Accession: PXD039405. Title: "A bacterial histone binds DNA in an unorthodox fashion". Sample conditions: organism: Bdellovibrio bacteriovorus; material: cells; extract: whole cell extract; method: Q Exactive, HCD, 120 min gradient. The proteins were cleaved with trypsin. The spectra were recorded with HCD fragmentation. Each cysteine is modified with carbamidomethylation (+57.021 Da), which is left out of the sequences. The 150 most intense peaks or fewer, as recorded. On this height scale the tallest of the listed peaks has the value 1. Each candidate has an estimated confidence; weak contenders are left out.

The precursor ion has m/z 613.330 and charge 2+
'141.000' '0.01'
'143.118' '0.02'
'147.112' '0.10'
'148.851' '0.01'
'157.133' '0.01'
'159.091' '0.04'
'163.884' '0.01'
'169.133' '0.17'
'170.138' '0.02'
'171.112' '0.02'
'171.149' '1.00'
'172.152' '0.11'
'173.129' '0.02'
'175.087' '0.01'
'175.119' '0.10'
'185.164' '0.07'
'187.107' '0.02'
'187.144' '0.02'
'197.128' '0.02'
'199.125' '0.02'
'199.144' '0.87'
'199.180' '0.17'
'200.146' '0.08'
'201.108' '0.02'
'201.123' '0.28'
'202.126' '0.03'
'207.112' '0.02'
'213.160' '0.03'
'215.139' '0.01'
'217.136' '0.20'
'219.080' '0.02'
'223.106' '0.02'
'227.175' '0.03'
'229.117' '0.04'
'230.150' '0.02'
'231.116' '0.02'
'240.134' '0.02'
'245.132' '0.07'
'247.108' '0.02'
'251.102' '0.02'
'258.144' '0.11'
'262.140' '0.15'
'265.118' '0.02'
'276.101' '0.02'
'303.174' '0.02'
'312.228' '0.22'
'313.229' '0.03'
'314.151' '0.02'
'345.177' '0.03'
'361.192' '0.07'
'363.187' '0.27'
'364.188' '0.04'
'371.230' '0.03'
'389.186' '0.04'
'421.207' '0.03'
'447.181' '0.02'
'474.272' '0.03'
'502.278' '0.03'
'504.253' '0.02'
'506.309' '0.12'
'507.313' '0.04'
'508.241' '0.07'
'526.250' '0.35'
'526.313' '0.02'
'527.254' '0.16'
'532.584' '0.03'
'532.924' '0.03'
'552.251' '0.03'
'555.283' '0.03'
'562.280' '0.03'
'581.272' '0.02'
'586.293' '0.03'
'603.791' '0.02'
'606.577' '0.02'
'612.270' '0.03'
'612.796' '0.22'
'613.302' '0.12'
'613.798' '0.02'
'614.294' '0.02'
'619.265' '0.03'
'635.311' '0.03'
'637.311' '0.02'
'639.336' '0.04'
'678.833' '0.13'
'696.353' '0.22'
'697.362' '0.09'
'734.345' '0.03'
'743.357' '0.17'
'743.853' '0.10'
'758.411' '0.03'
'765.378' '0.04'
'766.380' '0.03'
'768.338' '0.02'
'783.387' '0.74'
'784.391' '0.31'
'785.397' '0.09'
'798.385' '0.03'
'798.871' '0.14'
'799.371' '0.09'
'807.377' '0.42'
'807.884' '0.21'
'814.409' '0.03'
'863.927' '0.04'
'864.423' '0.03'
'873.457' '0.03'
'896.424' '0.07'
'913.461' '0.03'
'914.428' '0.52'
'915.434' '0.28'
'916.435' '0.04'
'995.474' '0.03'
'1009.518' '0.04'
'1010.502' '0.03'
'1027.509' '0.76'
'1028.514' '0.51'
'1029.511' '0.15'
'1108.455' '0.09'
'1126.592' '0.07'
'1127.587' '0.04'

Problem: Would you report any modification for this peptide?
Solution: No, there is none to report.

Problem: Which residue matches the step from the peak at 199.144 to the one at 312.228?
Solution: The residue mass of leucine or isoleucine (L/I) is 113.084, which matches the gap of 113.084.

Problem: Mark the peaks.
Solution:
mz,ion
147.112,y1
262.140,y2
363.187,y3
526.250,y4
639.336,y5
696.353,y6
783.387,y7
914.428,y8
1027.509,y9
1126.592,y10
199.144,b2
312.228,b3
345.177,y3-H2O
508.241,y4-H2O
765.378,y7-H2O
896.424,y8-H2O
555.283,y10-NH3(2+)
171.149,a2
143.118,GI-CO internal
171.112,GI internal
185.164,VL-CO internal
213.160,VL internal
217.136,LM-CO internal
219.080,MS internal
240.134,SGI-H2O internal
245.132,LM internal
247.108,YT-H2O internal
258.144,SGI internal
265.118,YT internal
276.101,MSG internal
389.186,LMSG internal
421.207,SGIY internal
172.152,a2 M+1
200.146,b2 M+1
313.229,b3 M+1
364.188,y3 M+1
527.254,y4 M+1
697.362,y6 M+1
766.380,y7-H2O M+1
784.391,y7 M+1
785.397,y7 M+2
915.434,y8 M+1
916.435,y8 M+2
1028.514,y9 M+1
1029.511,y9 M+2
1127.587,y10 M+1

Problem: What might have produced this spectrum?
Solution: VVLMSGIYTDK
How sure: 99%